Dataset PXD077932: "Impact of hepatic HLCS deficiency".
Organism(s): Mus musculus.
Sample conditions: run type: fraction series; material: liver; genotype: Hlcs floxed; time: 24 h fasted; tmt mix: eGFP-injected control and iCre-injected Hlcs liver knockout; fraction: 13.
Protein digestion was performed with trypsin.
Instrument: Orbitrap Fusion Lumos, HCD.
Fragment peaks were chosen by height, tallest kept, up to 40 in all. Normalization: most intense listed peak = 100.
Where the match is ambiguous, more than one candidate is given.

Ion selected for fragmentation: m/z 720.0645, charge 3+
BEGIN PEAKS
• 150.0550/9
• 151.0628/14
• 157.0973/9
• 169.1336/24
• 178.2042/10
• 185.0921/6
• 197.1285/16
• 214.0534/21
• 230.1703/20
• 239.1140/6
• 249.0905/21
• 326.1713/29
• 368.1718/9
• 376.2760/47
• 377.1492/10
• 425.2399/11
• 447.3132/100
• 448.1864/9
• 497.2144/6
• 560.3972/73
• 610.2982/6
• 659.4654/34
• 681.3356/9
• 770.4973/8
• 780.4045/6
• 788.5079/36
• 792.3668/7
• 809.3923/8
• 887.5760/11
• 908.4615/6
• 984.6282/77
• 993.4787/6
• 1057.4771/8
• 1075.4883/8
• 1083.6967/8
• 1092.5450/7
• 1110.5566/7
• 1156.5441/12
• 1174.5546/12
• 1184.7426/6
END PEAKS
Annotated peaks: 169.1336 int. VP-CO, 185.0921 b(2)-CH4SO, 197.1285 int. VP, 230.1703 intact tag, 239.1140 int. HT, 249.0905 b(2), 326.1713 int. PVE, 376.2760 y(1), 377.1492 b(3), 425.2399 int. VPVE, 447.3132 y(2), 448.1864 b(4), 560.3972 y(3), 659.4654 y(4), 770.4973 y(5)-H2O, 788.5079 y(5), 887.5760 y(6), 984.6282 y(7), 1057.4771 b(9)-H2O, 1075.4883 b(9), 1083.6967 y(8), 1110.5566 b(10)-CH4SO, 1156.5441 b(10)-H2O, 1174.5546 b(10), 1184.7426 y(9)
Candidates:
1) TM[Oxidation]QALEFHTVPVEVLAK[TMT6plex] | 0.99
Mods: oxidation on M2 and a TMT 6/10/11-plex tag on K17
Monoisotopic mass: 2157.1707 Da
Error: +0.5 ppm
Matched intensity: 82%
Cleavages seen: 12 of 16
Order not fixed by the main ion series: T1-M2, L5-H8